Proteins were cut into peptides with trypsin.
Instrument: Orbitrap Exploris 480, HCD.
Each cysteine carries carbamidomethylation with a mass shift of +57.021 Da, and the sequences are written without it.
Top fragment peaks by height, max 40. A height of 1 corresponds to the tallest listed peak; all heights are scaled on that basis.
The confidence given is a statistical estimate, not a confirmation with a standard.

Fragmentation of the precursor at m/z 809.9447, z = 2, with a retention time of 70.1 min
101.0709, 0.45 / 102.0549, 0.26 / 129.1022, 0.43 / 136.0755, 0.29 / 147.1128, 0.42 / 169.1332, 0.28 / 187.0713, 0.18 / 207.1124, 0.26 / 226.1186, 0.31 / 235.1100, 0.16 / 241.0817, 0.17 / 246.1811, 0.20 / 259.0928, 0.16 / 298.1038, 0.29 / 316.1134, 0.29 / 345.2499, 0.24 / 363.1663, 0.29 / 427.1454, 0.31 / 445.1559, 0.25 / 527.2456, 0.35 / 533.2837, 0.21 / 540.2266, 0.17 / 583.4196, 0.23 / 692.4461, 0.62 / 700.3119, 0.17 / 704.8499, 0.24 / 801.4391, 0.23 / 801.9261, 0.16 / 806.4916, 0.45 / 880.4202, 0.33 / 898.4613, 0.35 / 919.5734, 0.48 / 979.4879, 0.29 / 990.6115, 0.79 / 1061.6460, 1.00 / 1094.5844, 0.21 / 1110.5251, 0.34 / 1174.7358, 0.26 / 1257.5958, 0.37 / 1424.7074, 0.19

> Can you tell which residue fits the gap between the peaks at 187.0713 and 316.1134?
The peaks are 129.0421 apart, matching glutamate (E) with residue mass 129.0426.

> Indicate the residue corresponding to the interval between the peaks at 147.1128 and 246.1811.
A difference of 99.0683 is observed; it matches valine (V), residue mass 99.0684.

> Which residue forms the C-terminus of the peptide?
Lysine, K.

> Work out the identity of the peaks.
102.05 -> a(1), 129.10 -> y(1)-H2O, 147.11 -> y(1), 187.07 -> b(2), 241.08 -> int. EE-H2O, 246.18 -> y(2), 259.09 -> int. EE, 298.10 -> b(3)-H2O, 316.11 -> b(3), 345.25 -> y(3), 427.15 -> b(4)-H2O, 445.16 -> b(4), 540.23 -> b(5)-H2O, 692.45 -> y(6), 700.31 -> b(7), 806.49 -> y(7), 919.57 -> y(8), 990.61 -> y(9), 1061.65 -> y(10), 1174.74 -> y(11)

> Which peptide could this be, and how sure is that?
EGEELAALNPHIVVK (confidence 0.99)